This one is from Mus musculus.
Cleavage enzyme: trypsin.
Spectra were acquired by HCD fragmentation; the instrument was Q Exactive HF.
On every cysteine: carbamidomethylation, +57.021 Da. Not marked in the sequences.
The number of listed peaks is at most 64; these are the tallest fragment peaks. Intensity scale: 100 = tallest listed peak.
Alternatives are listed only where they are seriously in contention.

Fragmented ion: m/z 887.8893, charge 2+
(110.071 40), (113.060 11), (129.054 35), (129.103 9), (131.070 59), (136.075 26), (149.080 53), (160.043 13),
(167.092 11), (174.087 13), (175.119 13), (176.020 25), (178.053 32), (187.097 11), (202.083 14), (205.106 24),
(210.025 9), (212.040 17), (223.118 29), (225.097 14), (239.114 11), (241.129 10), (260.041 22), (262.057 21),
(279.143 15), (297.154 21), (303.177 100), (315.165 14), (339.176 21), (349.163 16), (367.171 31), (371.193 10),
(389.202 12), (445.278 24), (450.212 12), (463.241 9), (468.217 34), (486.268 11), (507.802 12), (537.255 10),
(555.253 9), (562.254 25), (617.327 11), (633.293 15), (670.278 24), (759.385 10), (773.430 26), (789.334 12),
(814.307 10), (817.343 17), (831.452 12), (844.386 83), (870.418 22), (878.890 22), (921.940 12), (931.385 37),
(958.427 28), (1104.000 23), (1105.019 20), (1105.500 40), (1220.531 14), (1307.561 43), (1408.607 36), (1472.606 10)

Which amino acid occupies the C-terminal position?
R, that is, arginine.

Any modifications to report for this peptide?
No, there is none to report.

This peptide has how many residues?
A total of 17 residues.

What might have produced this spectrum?
AASHTSDFNPNAGSDQR
Probability correct: 99%

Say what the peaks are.
175.12 → y1
303.18 → y2
562.25 → y5
633.29 → y6
844.39 → y8
958.43 → y9
1105.50 → y10
1220.53 → y11
1307.56 → y12
1408.61 → y13
367.17 → b4
468.22 → b5
555.25 → b6
670.28 → b7
817.34 → b8
931.39 → b9
1472.61 → b15
349.16 → b4-18
450.21 → b5-18
339.18 → a4
878.89 → precursor-18^2+
225.10 → int SH
239.11 → int HT
110.07 → imm H

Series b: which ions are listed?
b4, b5, b6, b7, b8, b9 and b15.

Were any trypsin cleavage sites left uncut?
No missed cleavages.

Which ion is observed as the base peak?
m/z 303.177 is identified as y2, representing the last 2 residues (QR), charge 1+.

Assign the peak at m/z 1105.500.
m/z 1105.500 represents y10, namely the last 10 residues (FNPNAGSDQR), charge 1+.